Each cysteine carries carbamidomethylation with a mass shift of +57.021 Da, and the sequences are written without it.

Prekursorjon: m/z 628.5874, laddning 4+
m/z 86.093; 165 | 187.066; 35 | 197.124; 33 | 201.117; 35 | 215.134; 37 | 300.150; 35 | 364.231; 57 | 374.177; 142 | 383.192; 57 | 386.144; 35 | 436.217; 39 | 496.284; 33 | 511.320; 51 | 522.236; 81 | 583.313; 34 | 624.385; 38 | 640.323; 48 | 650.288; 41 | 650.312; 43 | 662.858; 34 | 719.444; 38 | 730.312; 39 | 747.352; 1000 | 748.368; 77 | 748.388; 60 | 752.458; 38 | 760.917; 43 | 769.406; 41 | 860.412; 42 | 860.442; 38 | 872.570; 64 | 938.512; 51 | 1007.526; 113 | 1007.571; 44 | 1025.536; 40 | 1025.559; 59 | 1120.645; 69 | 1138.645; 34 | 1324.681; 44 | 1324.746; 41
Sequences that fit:
1. ILHFLQDASIGELTLIPQCSQK - 99%
Molecular formula: C112H183N29O34S; Theoretical neutral mass: 2510.3203 Da; Error: +0.1 ppm; Share of listed intensity explained: 60%; Bonds covered: 11 of 21; Species: Homo sapiens; Stretches of unproven order: I1-H3, F4-L5, D7-A8, G11-E12, L13-L15, C19-K22
Ion assignments:
| m/z | ion |
|---|---|
| 747.352 | y6 |
| 374.177 | y6^2 |
| 1007.526 | b9-18 |
| 522.236 | y4 |
| 364.231 | b3 |
| 938.512 | b8 |
| 1324.681 | b12 |
| 760.917 | b14-18^2 |
| 650.288 | y5 |
| 1025.536 | b9 |
| 730.312 | y6-17 |
| 624.385 | b5 |
| 752.458 | b6 |
| 860.442 | y7 |
| 1138.645 | b10 |
| 662.858 | b12^2 |

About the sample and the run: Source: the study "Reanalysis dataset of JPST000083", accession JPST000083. The origin of the sample is Homo sapiens. Deep proteome profiling of a human induced pluripotent stem cell line by single-shot LC-MS/MS on a two-meter monolithic silica C18 capillary column without prefractionation. there are no experimental groups. Conditions of this sample: strain: 414C2 induced pluripotent stem cell line; material: cells. Proteolytic enzyme: trypsin. Tandem mass spectra were obtained on TripleTOF 5600.